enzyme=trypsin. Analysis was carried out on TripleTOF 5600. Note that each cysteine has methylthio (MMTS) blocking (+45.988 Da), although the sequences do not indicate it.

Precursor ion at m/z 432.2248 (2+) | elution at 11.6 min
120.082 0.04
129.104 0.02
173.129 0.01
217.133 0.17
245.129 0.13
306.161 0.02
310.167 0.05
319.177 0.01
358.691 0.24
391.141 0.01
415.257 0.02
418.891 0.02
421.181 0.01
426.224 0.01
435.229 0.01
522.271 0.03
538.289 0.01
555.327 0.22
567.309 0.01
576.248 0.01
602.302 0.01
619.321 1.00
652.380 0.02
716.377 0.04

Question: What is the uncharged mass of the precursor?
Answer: Computed: 862.435 Da. Method: (m/z − 1.00728) × 2.

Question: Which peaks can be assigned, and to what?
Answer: {"120.08": "Imm-F", "217.13": "a2", "245.13": "b2", "310.17": "y5^2", "358.69": "y6^2", "522.27": "y4", "555.33": "y5-CH4SO", "576.25": "b5", "602.30": "y5-NH3", "619.32": "y5", "652.38": "y6-CH4SO", "716.38": "y6"}

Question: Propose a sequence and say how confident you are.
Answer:
1. FPPSM(+15.99)LR (98%)

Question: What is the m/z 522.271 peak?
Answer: mz=522.271; ion=y4; description=the last 4 residues (SMLR), charge 1+

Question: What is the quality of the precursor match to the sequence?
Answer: -2.4 ppm, based on a calculated m/z of 432.2258.

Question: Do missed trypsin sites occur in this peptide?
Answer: No, none.